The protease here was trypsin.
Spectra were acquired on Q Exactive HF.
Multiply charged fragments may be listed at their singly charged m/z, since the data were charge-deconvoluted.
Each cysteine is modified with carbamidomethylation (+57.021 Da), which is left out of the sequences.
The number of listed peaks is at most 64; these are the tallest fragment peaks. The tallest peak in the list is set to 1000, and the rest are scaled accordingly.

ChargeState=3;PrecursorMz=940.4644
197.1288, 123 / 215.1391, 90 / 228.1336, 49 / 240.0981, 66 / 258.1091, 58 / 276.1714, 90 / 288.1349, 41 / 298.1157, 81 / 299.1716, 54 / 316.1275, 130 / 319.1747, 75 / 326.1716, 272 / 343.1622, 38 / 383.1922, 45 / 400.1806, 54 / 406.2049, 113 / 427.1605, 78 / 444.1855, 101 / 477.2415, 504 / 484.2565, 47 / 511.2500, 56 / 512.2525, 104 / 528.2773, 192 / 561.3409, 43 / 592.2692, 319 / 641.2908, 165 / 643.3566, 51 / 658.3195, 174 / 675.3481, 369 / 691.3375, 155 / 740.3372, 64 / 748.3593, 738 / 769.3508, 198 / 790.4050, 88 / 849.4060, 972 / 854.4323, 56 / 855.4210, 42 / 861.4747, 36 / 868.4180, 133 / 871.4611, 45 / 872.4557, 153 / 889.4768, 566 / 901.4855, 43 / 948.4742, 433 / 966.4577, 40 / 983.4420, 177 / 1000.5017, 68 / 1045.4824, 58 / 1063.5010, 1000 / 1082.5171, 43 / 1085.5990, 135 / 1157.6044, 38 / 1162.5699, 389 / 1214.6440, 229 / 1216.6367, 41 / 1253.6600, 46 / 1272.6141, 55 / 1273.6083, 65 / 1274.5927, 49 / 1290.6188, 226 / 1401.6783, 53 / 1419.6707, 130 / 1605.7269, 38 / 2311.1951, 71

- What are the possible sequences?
  TIFKADNVPVEWEQVDVTGVDASSGR
Confidence: 0.99

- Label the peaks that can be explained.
  b2-H2O = 197.13; b2 = 215.14; int. QV = 228.13; int. EQ-H2O = 240.10; int. EQ = 258.11; int. FK = 276.17; int. EW-CO = 288.13; int. EW = 316.13; y3 = 319.17; int. PVE = 326.17; int. QVD = 343.16; int. ADNV = 400.18; y4 = 406.20; int. WEQ = 444.19; y5 = 477.24; int. PVEW = 512.25; b5 = 561.34; y6 = 592.27; int. PVEWE = 641.29; y7 = 691.34; y8 = 748.36; int. PVEWEQ = 769.35; b7 = 790.41; y9 = 849.41; b8-H2O = 871.46; b8-NH3 = 872.46; b8 = 889.48; y10 = 948.47; y11-H2O = 1045.48; y11 = 1063.50; b10 = 1085.60; y12 = 1162.57; b11 = 1214.64; y13-H2O = 1272.61; y13-NH3 = 1273.61; y13 = 1290.62; y14 = 1419.67

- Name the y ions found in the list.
  y3, y4, y5, y6, y7, y8, y9, y10, y11, y12, y13 and y14.

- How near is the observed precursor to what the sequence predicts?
  The theoretical m/z is 940.4664, which gives an error of -2.1 ppm.

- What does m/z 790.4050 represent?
  At m/z 790.4050: b7, corresponding to the first 7 residues (TIFKADN), charge 1+.

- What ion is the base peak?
  mz=1063.5010; ion=y11; description=the last 11 residues (DVTGVDASSGR), charge 1+